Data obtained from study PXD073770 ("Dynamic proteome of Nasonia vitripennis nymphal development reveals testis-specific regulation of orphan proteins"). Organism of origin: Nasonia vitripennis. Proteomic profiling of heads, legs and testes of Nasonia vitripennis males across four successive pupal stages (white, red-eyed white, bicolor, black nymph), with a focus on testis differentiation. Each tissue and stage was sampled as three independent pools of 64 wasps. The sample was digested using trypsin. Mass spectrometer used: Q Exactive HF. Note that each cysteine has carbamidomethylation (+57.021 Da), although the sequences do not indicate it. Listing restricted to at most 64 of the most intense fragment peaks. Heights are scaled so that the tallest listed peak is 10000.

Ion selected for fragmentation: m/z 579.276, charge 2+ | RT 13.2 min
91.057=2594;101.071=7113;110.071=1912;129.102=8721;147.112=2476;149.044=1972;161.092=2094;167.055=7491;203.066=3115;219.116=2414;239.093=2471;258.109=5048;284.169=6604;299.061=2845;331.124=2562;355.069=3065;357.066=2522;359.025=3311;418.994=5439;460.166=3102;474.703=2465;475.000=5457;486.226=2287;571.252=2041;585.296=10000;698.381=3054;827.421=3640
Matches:
1) SDQEIVSDHK | 99%
PTMs: none; Elemental formula: C47H76N14O20; Calculated monoisotopic mass: 1156.5360 Da; Backbone bonds with an ion: 7 of 9; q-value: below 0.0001; Source protein: Uncharacterized protein (A0A7M7H8N4); Residues: 109-118; Protein's organism: Nasonia vitripennis; Precursor neutral mass: 1156.537 Da; Order not fixed by the main ion series: S1-D2, S7-D8
Matched peaks: imm(Q) at 101.071 | imm(H) at 110.071 | y1-18 at 129.102 | y1 at 147.112 | b2 at 203.066 | y2 at 284.169 | b3 at 331.124 | b4 at 460.166 | y4 at 486.226 | y5 at 585.296 | y6 at 698.381 | y7 at 827.421